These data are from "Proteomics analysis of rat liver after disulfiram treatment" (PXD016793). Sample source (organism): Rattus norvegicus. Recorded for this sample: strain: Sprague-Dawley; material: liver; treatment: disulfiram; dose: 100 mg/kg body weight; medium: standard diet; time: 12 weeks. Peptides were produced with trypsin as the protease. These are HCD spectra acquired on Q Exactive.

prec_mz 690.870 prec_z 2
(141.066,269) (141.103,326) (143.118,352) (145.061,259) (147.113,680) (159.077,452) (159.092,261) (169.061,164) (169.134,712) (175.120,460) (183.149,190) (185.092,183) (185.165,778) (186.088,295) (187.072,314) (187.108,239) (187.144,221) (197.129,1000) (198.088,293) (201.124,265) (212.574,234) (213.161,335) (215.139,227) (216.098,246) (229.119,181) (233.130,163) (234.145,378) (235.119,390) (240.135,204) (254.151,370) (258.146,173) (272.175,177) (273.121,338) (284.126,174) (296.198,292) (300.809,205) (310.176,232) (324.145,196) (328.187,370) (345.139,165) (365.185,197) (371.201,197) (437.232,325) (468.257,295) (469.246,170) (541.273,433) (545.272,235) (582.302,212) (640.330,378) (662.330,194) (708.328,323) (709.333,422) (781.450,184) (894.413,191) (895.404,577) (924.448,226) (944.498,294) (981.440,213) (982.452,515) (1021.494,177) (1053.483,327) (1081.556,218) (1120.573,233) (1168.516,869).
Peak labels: y1 147.11, Imm-W 159.09, a2 272.18, y2 310.18, b3 437.23, y7 781.45, y8 944.50, y9 1081.56
Possible sequences:
- IWHYTGSLLYK | 90%
Explained intensity: 12% | Protein's organism: Rattus norvegicus | Stretches of unproven order: I1-W2, T5-L9